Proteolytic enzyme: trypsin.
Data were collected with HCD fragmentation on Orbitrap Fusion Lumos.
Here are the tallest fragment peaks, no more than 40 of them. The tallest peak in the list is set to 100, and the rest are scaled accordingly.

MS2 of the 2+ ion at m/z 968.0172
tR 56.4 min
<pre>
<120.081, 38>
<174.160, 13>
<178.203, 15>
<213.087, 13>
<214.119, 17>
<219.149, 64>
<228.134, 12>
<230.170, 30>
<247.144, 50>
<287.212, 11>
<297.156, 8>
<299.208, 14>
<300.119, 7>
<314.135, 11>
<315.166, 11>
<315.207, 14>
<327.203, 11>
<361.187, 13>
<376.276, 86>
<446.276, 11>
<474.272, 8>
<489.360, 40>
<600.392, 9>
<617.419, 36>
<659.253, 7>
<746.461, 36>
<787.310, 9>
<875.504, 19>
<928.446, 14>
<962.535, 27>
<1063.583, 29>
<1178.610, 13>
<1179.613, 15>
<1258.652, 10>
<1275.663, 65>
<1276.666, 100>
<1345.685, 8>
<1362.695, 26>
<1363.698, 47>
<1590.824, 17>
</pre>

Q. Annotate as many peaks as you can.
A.
- 376.276: y1
- 489.360: y2
- 617.419: y3
- 746.461: y4
- 875.504: y5
- 962.535: y6
- 1063.583: y7
- 1178.610: y8
- 1275.663: y9
- 1362.695: y10
- 247.144: b2
- 600.392: y3-NH3
- 219.149: a2
- 213.087: PD internal
- 214.119: VGG internal
- 228.134: GGL internal
- 300.119: SPD internal
- 314.135: PDT internal
- 315.166: GGLS internal
- 327.203: VGGL internal
- 361.187: FVGG internal
- 659.253: PDTSEE internal
- 120.081: Imm-F
- 230.170: whole tag
- 1179.613: y8 M+1
- 1276.666: y9 M+1

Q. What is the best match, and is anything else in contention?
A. {"VFVGGLSPDTSEEQIK[+229.1629]": "99%"}

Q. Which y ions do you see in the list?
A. y1, y2, y3, y4, y5, y6, y7, y8, y9 and y10.